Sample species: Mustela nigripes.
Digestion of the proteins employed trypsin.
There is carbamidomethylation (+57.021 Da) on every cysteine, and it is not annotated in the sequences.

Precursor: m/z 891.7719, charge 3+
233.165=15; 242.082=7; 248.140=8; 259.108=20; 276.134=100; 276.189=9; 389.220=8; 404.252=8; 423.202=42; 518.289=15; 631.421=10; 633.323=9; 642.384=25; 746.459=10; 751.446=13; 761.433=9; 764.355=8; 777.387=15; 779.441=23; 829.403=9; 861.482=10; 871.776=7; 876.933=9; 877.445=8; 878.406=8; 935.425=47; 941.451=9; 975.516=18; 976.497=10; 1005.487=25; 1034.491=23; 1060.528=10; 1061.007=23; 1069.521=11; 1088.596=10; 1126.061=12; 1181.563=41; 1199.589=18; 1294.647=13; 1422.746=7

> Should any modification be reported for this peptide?
None to report.

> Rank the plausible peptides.
FQFIQGAEGTGDKIFVGNMDNSGLK
Conf.: almost certain
Other candidates: none

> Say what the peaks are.
248.140: a2
259.108: b2-NH3
276.134: b2
389.220: int. QFI
404.252: y4
423.202: b3
518.289: y5
633.323: y6
764.355: y7
876.933: y17^2
878.406: y8
935.425: y9
941.451: y18^2
1005.487: y20^2
1034.491: y10
1060.528: y21-H2O^2
1061.007: y21-NH3^2
1069.521: y21^2
1126.061: y22^2
1181.563: y11
1199.589: y23^2
1294.647: y12
1422.746: y13

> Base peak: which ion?
It is b2 at m/z 276.134: the first 2 residues (FQ), charge 1+.

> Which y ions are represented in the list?
y4, y5, y6, y7, y8, y9, y10, y11, y12, y13, y17, y18, y20, y21, y22 and y23.

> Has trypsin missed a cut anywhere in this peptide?
The missed-cleavage count is 1, with no cut after K13.

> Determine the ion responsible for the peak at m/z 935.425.
For m/z 935.425, the assignment is y9: the last 9 residues (GNMDNSGLK), charge 1+.